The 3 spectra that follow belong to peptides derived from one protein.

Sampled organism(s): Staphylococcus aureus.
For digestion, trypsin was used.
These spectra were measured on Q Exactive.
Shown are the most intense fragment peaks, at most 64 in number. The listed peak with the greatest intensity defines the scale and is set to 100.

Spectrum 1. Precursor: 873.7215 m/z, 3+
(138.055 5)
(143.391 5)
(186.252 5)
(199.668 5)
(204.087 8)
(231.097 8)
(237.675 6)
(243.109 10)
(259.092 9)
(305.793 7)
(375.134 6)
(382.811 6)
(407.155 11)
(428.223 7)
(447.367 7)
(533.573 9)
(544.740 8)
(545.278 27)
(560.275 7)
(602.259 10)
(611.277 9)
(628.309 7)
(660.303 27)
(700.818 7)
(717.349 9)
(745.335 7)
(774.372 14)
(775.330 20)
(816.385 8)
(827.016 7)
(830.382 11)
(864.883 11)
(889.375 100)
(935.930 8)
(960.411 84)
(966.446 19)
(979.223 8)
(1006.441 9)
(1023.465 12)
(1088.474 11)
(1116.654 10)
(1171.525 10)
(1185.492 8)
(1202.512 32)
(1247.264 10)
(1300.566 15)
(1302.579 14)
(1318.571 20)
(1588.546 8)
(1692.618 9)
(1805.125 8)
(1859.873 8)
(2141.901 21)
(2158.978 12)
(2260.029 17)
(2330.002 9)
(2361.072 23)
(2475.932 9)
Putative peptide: EETTNNSVDKAEVNQANDDNQQR, probability 99%
Fragment matches: a_2 at 231.097; internal NQ at 243.109; b_2 at 259.092; y_9²⁺ at 544.740; y_4 at 545.278; y_5 at 660.303; b_13-NH3²⁺ at 700.818; y_6 at 775.330; b_15²⁺ at 830.382; y_7 at 889.375; y_8 at 960.411; y_9 at 1088.474; b_11-H2O at 1171.525; y_10-NH3 at 1185.492; y_10 at 1202.512; b_12-H2O at 1300.566; b_12 at 1318.571; y_19 at 2158.978; y_20 at 2260.029; y_21 at 2361.072

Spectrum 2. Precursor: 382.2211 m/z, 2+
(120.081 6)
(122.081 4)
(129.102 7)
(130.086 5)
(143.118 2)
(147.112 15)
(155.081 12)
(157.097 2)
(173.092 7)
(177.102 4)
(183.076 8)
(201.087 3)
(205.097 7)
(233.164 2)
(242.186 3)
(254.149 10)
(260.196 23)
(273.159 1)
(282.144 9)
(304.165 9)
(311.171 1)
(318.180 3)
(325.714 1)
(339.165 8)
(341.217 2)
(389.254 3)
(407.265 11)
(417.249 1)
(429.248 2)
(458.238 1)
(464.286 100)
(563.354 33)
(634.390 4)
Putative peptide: EAVGFLK, probability 99%
Fragment matches: immonium F at 120.081; y_1-H2O at 129.102; y_1-NH3 at 130.086; y_1 at 147.112; internal VG at 157.097; a_2 at 173.092; internal GF-CO at 177.102; b_2-H2O at 183.076; b_2 at 201.087; internal GF at 205.097; y_2-H2O at 242.186; y_2 at 260.196; b_3-H2O at 282.144; internal VGF at 304.165; internal GFL at 318.180; b_4-H2O at 339.165; y_3-H2O at 389.254; y_3 at 407.265; internal VGFL at 417.249; y_4 at 464.286; y_5 at 563.354; y_6 at 634.390

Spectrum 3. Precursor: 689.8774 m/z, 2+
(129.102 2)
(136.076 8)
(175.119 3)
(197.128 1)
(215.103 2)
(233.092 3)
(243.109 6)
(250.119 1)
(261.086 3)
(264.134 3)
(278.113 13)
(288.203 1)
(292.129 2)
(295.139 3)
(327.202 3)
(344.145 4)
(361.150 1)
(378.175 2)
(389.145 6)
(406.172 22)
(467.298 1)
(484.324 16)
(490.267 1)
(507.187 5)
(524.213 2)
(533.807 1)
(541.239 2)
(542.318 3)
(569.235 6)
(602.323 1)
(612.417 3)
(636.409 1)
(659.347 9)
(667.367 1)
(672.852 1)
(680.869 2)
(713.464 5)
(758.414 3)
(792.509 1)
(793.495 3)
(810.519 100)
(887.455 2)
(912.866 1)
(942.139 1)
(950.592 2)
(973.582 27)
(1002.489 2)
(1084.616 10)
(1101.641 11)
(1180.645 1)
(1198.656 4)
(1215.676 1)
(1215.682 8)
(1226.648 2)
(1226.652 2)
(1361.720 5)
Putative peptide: YNQYPTKPVIR, probability 99%
Fragment matches: immonium Y at 136.076; y_1 at 175.119; internal PV at 197.128; internal NQ at 243.109; a_2 at 250.119; b_2-NH3 at 261.086; internal QY-CO at 264.134; b_2 at 278.113; y_2 at 288.203; internal QY at 292.129; internal PTK at 327.202; a_3 at 378.175; b_3-NH3 at 389.145; b_3 at 406.172; y_4-NH3 at 467.298; y_4 at 484.324; internal YPTK at 490.267; a_4 at 541.239; y_9-H2O²⁺ at 542.318; b_4 at 569.235; y_5 at 612.417; internal PTKPVI at 636.409; prec-H2O²⁺ at 680.869; y_6 at 713.464; y_7-H2O at 792.509; y_7-NH3 at 793.495; y_7 at 810.519; y_8 at 973.582; y_9-NH3 at 1084.616; y_9 at 1101.641; y_10-NH3 at 1198.656; y_10 at 1215.682

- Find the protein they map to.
  Dihydrolipoyllysine-residue succinyltransferase component of 2-oxoglutarate dehydrogenase complex (odhB, Q99U75).

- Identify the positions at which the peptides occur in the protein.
  EETTNNSVDKAEVNQANDDNQQR (103-125), YNQYPTKPVIR (183-193), EAVGFLK (400-406).

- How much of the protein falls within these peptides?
  Coverage: 41 of 422 residues, 10%.